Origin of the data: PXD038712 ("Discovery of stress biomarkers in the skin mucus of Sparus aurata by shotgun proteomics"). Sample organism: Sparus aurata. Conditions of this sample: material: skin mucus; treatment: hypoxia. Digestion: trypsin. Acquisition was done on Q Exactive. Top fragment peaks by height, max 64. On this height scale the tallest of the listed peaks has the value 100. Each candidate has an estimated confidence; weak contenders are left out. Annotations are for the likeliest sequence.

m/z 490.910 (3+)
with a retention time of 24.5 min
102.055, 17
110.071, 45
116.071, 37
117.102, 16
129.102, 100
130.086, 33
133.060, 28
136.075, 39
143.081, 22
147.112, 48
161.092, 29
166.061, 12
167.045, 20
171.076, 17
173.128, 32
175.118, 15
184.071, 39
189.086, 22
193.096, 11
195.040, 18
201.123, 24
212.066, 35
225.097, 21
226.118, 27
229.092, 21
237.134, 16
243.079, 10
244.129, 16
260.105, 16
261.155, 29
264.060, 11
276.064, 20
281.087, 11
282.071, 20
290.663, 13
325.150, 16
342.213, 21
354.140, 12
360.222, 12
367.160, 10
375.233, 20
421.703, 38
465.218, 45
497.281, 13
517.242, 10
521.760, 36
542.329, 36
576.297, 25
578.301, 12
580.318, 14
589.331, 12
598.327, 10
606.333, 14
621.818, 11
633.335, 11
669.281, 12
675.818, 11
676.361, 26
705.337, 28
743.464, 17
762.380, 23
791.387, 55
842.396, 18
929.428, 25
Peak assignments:
m/z 129.102: y1-H2O
m/z 147.112: y1
m/z 110.071: imm. H
m/z 465.218: y8²⁺
m/z 421.703: y7²⁺
m/z 521.760: y9²⁺
m/z 212.066: b2-NH3
m/z 130.086: y1-NH3
m/z 261.155: y2
m/z 705.337: y6
m/z 576.297: y5
m/z 929.428: y8
m/z 229.092: b2
m/z 342.213: y3-H2O
m/z 842.396: y7
m/z 102.055: imm. E
m/z 244.129: y2-NH3
m/z 360.222: y3
m/z 354.140: internal SHE
m/z 578.301: y10²⁺
m/z 621.818: y11²⁺
Plausible peptides:
- NNSLLSHESEVNK: 0.99
Modified residues: none
Formula: C60H99N19O24
Monoisotopic mass: 1469.7110 Da
Share of listed intensity explained: 42%
Backbone bonds with an ion: 10 of 12
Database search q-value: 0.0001
Source protein: Envoplakin a (evpla, A0A671YGU6)
Residues: 260-272
Taxon: Sparus aurata
Observed mass: 1469.708 Da
Stretches of unproven order: S9-E10
Another precursor seems to contribute: RKPDTIEVQQMK, 3+, precursor 491.60. Ions: b4 497.281, b5 598.327, y5 633.335, y6 762.380